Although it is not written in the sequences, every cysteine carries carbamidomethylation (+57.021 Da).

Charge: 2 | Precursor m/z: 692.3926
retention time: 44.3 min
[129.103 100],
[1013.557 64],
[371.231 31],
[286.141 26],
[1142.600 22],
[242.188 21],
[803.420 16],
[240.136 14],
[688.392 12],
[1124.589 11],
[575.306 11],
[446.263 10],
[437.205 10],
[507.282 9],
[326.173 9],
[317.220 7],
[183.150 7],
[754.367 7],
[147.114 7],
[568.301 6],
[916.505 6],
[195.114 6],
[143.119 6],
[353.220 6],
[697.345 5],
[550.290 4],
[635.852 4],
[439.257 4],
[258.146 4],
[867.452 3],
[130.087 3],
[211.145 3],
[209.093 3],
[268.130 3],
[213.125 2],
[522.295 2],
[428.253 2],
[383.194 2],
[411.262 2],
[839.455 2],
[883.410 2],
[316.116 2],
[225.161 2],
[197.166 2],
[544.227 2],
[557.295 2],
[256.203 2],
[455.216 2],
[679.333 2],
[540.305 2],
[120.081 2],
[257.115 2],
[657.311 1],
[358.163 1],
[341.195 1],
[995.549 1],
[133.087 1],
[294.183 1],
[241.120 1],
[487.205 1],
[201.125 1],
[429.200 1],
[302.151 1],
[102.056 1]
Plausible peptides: {"IKEPIDIEEGIK": "99%"}
Modified residues: none
Mass error: +3.6 ppm
Share of listed intensity explained: 80%
Cleavages seen: 11 of 11
Protein match: Succinate--CoA ligase [ADP-forming] subunit beta, mitochondrial (SUCLA2, Q9P2R7)
Neutral mass: 1382.771 Da
Labelled peaks: [(102.06, "Imm-E"), (129.10, "y(1)-H2O"), (130.09, "y(1)-NH3"), (147.11, "y(1)"), (183.15, "internal-PI-CO"), (211.15, "internal-PI"), (225.16, "b(2)-NH3"), (240.14, "internal-KE-H2O"), (242.19, "b(2)"), (258.15, "internal-KE"), (316.12, "internal-EEG"), (317.22, "y(3)"), (326.17, "internal-PID"), (353.22, "b(3)-H2O"), (358.16, "internal-DIE"), (371.23, "b(3)"), (428.25, "y(4)-H2O"), (429.20, "internal-IEEG"), (439.26, "internal-PIDI"), (446.26, "y(4)"), (455.22, "internal-EPID"), (487.21, "internal-DIEE"), (507.28, "y(9)²⁺"), (557.30, "y(5)-H2O"), (568.30, "internal-PIDIE"), (575.31, "y(5)"), (635.85, "y(11)²⁺"), (688.39, "y(6)"), (697.35, "internal-PIDIEE"), (803.42, "y(7)"), (916.51, "y(8)"), (995.55, "y(9)-H2O"), (1013.56, "y(9)"), (1124.59, "b(10)"), (1142.60, "y(10)")]

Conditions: Organism of origin: Homo sapiens. The sample: clinical group: histologically normal; time: adult; material: heart; extract: basic reversed-phase peptide fractionation; method: basic reversed-phase fractionation, LTQ Orbitrap Velos; fraction: 22. Ions fragmented via HCD.